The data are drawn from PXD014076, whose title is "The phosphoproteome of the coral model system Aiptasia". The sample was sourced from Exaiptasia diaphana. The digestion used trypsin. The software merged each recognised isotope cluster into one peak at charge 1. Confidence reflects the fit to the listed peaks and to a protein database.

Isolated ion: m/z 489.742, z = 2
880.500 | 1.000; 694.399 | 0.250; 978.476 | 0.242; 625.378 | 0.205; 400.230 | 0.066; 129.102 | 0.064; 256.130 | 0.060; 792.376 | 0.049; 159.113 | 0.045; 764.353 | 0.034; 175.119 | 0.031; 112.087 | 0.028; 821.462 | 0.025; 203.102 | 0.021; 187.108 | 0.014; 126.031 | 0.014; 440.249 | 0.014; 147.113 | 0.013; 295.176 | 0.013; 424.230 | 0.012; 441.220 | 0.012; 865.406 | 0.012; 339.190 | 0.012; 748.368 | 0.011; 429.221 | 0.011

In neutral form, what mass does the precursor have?
Neutral mass = 2 × (m/z − 1.00728) = 977.469 Da.

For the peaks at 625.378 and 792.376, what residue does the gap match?
For a gap of 166.998, the match is serine (S) with phosphorylation, with residue mass 166.998.

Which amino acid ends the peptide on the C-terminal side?
Arginine, written R.

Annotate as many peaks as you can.
112.09 = immonium R-NH3, 159.11 = a2, 175.12 = y1, 187.11 = b2, 256.13 = b3-H3PO4, 400.23 = y3, 625.38 = y5, 694.40 = y6-H3PO4, 792.38 = y6, 978.48 = parent

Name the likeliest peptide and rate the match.
SVS(ph)PKPQR - near certain, 98%